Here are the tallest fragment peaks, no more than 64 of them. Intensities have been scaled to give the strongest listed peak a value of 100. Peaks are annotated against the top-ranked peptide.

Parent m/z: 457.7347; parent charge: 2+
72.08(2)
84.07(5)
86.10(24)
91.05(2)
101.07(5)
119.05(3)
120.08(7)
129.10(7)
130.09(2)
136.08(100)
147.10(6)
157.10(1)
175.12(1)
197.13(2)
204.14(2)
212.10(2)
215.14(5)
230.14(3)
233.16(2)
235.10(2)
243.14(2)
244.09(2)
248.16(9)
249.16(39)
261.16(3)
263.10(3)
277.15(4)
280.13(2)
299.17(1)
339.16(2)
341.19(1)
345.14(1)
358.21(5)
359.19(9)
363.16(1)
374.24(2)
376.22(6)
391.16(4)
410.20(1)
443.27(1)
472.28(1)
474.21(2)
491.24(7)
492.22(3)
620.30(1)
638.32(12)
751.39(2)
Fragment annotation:
* 248.16 = y2 +TK
* 376.22 = y3 +Q
* 491.24 = y4 +D
* 638.32 = y5 +F
* 751.39 = y6 +L
* 277.15 = b2 +YL
* 129.10 = y1-H2O
* 130.09 = y1-NH3
* 358.21 = y3-H2O
* 359.19 = y3-NH3
* 474.21 = y4-NH3
* 620.30 = y5-H2O
* 249.16 = a2
* 233.16 = LF-CO internal
* 244.09 = DQ internal
* 261.16 = LF internal
* 263.10 = FD internal
* 345.14 = DQT internal
* 391.16 = FDQ internal
* 86.10 = imm. L/I
* 101.07 = imm. Q
* 120.08 = imm. F
* 136.08 = imm. Y
Best candidate: YLFDQTK
Confidence: 0.99
Precursor error: +0.3 ppm
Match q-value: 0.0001
Precursor neutral mass: 913.455 Da

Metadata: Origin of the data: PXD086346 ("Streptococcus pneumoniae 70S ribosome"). Sampled organism(s): Streptococcus pneumoniae TIGR4. The sample: strain: TIGR4; material: purified 70S ribosome; extract: in-gel trypsin digest, three gel slices. For digestion, trypsin was used. MS used: Q Exactive HF.